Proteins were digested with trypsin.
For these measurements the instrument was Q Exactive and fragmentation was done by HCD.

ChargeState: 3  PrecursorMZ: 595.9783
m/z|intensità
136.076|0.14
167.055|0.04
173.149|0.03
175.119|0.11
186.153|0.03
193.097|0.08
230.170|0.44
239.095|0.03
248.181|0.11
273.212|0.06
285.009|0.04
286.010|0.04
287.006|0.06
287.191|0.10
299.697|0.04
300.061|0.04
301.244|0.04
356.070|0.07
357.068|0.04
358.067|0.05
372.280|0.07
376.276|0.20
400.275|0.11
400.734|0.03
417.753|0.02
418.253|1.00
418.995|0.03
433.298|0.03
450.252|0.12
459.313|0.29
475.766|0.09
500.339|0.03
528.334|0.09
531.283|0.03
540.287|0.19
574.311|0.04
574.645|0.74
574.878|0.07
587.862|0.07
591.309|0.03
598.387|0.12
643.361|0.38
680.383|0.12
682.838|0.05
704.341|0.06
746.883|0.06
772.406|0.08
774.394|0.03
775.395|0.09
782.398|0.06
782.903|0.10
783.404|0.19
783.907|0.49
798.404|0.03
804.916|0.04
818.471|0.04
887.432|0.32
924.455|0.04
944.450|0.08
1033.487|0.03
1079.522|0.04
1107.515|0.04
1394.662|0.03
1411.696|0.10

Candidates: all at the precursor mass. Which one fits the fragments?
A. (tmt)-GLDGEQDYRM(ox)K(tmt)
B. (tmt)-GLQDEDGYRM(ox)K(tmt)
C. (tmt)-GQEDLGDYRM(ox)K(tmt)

Option B: (tmt)-GLQDEDGYRM(ox)K(tmt). Matched ions (b and y): 5 for A, 10 for B and 5 for C.

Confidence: near certain, 99%
Ion assignments: y1 = 376.276; y5 2+ = 450.252; b1 = 287.191; b2 = 400.275; b3 = 528.334; b4 = 643.361; b5 = 772.406; b6 = 887.432; b7 = 944.450; b8 = 1107.515; y2-CH4SO = 459.313; y5-CH4SO 2+ = 418.253; a2 = 372.280; a3 = 500.339; a8 = 1079.522; precursor-CH4SO 3+ = 574.645; imm(Y) = 136.076; intact tag = 230.170